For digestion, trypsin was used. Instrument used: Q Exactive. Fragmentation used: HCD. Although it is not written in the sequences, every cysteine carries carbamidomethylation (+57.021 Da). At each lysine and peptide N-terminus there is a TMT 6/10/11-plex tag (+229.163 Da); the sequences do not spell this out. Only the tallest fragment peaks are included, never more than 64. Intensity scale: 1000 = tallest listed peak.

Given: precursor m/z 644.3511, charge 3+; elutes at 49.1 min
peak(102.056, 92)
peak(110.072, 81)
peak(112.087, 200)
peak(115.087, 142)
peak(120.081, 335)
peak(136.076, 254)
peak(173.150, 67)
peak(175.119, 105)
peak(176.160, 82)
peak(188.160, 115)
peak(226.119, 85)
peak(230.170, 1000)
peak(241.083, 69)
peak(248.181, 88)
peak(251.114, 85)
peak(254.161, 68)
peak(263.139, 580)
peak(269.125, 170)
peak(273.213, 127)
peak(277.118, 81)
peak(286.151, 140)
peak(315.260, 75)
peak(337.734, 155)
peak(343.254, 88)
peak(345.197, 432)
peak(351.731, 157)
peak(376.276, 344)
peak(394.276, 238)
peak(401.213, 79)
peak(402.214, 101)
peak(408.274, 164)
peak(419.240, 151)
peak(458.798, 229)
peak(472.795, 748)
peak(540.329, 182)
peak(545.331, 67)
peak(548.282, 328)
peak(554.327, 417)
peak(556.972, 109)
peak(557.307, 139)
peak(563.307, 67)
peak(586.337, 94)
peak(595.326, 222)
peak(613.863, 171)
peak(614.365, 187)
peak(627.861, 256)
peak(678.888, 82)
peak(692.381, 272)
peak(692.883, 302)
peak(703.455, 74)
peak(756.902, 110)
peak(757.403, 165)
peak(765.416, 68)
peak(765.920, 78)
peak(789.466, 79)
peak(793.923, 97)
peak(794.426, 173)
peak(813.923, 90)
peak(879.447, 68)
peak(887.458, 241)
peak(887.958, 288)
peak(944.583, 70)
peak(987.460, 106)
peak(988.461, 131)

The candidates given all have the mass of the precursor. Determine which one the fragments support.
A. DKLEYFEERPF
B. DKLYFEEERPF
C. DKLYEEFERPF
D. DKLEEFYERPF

The answer is A, DKLEYFEERPF. b and y ions matched to peaks: 14 for A, 10 for B, 10 for C and 12 for D.

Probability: 99%
Ions assigned: y2 = 263.14; y3 = 419.24; y4 = 548.28; y7 = 987.46; y10(2+) = 793.92; b1 = 345.20; b2(2+) = 351.73; b3(2+) = 408.27; b4 = 944.58; b4(2+) = 472.80; b5(2+) = 554.33; b6(2+) = 627.86; b7(2+) = 692.38; b8(2+) = 756.90; y3-17 = 402.21; imm E = 102.06; imm R-17 = 112.09; imm F = 120.08; imm Y = 136.08; cleaved tag = 230.17; b7(2+)+i = 692.88; b8(2+)+i = 757.40; y10(2+)+i = 794.43; y7+i = 988.46